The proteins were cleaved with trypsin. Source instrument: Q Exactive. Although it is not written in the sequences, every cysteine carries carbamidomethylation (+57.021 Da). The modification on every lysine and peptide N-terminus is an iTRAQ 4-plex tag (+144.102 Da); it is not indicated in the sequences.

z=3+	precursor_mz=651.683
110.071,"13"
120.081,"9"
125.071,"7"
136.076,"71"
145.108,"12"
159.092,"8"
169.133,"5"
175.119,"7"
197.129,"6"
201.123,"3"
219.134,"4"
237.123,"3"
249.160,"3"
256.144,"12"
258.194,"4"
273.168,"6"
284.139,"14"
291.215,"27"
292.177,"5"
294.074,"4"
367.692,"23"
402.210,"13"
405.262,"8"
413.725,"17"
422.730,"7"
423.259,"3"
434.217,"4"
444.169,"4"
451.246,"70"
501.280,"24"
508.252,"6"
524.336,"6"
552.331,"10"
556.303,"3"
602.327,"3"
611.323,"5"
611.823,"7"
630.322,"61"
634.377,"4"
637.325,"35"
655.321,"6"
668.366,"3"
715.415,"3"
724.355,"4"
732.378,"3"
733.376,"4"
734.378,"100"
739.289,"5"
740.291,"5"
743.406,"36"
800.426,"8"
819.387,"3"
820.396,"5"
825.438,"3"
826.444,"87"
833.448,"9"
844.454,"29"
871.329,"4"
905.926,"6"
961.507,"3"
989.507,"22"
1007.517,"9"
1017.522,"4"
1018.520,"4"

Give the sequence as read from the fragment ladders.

Taking the precursor at m/z 651.683 with its charge of 3+, we get a neutral mass of 1952.027 Da.

The y ladder begins at 19.018 (water plus a proton) and is read from the C-terminus:
y1 291.215: +272.197 = K(+144.10)
y2 451.246: +160.031 = C(+57.02)
y3 637.325: +186.079 = W
y4 734.378: +97.053 = P
y5 833.448: +99.070 = V
Whole peptide (MH+) minus the last y ion: 1119.59 = unidentified residues

b-ion series, N-terminus onward, starting at 1.007 (a proton):
b1 273.168: +272.161 = Q with the terminal +144.10
b2 402.210: +129.042 = E
b3 501.280: +99.070 = V
b4 630.322: +129.042 = E
b5 743.406: +113.084 = L/I
b6 844.454: +101.048 = T
b7 1007.517: +163.063 = Y

Across the two ladders, b 1007.517 to the complement of y 833.448: 113.08 = L/I

Match = QEVEITYLVPWCK, mass (calc.) = 1952.032 Da. The ladders do not distinguish L from I.

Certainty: 0.99
Labelled peaks: 734.378 y4, 826.444 b6-H2O, 136.076 imm(Y), 451.246 y2, 630.322 b4, 743.406 b5, 637.325 y3, 844.454 b6, 291.215 y1, 501.280 b3, 367.692 y4^2, 989.507 b7-H2O, 284.139 internal-PW, 402.210 b2, 145.108 tag ion, 256.144 internal-PW-CO, 1007.517 b7, 833.448 y5, 159.092 imm(W), 197.129 internal-VP, 273.168 b1, 169.133 internal-VP-CO, 444.169 internal-PWC, 434.217 y2-NH3, 602.327 a4, 715.415 a5